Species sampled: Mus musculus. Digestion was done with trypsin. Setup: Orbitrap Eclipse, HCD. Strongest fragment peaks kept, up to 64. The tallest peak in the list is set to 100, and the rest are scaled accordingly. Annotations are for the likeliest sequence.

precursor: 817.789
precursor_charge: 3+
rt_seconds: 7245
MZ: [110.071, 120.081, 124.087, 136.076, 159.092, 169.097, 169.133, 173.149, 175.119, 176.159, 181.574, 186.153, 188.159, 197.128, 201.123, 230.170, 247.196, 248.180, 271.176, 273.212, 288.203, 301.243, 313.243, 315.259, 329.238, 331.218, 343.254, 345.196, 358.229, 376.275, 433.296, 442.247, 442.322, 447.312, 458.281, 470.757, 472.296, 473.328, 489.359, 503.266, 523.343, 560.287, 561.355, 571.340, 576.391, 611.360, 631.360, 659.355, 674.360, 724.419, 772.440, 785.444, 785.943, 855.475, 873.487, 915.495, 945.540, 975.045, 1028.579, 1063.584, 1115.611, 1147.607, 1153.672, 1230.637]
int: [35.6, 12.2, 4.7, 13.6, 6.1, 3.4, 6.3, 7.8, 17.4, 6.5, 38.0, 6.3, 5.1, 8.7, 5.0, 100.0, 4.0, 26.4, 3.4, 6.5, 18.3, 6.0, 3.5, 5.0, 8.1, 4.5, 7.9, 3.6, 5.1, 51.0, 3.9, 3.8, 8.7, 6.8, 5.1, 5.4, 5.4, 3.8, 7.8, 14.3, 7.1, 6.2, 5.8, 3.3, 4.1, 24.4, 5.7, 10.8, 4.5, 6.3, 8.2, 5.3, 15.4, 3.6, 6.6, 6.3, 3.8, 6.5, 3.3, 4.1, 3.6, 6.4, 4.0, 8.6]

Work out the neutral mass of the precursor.
Take the m/z, subtract 1.00728, multiply what remains by 3, and you get 2450.345 Da.

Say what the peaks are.
| m/z | ion |
|---|---|
| 376.275 | y1 +K[TMT6plex] |
| 447.312 | y2 +A |
| 561.355 | y3 +N |
| 724.419 | y4 +Y |
| 611.360 | y8(2+) |
| 975.045 | y15(2+) |
| 331.218 | b1 +[TMT6plex]-T |
| 503.266 | b3 +GD |
| 560.287 | b4 +G |
| 659.355 | b5 +V |
| 772.440 | b6 +I |
| 873.487 | b7 +T |
| 1115.611 | b9 +IE |
| 1230.637 | b10 +D |
| 855.475 | b7-18 |
| 631.360 | a5 |
| 136.076 | imm(Y) |
| 230.170 | whole tag |

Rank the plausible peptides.
[TMT6plex]-TGDGVITIEDLREVYNAK[TMT6plex] [99%]

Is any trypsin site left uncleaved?
1 left uncut: after R12.

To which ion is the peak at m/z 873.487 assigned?
You are looking at b7 at m/z 873.487, which corresponds to the first 7 residues (TGDGVIT), charge 1+.

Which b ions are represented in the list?
b1, b3, b4, b5, b6, b7, b9 and b10.

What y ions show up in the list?
y1, y2, y3, y4, y8 and y15.